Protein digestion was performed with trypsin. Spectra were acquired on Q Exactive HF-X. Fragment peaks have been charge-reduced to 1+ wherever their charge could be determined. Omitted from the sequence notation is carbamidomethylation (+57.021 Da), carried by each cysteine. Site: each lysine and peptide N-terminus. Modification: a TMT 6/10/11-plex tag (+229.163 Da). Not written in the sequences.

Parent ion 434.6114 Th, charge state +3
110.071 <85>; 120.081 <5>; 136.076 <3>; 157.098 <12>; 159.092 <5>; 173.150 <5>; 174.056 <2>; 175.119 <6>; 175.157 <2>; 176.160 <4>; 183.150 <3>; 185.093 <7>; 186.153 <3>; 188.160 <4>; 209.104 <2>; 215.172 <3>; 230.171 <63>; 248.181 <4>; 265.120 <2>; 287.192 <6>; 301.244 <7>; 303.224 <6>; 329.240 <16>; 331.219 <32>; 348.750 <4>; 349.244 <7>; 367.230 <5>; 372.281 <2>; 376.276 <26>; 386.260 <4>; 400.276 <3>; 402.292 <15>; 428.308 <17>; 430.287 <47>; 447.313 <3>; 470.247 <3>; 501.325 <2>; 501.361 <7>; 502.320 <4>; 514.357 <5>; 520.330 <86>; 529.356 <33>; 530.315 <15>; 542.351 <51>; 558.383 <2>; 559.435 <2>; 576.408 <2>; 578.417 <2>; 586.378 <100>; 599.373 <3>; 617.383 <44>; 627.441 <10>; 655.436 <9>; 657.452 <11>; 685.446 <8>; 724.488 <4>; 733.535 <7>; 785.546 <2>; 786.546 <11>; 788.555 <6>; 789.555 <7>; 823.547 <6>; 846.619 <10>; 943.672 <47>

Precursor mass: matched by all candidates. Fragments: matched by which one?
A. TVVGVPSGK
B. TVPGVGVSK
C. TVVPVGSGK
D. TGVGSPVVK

Option A.

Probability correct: 99%
Assigned peaks:
ion	m/z
b4	586.378
y3	520.330
cleaved tag	230.171
b2	430.287
y4	617.383
b3	529.356
b1	331.219
y1	376.276
a2	402.292
VG internal	157.098
a5	657.452
b5	685.446
PS internal	185.093
a3	501.361
a1	303.224
y3-18	502.320
y4-18	599.373
a4	558.383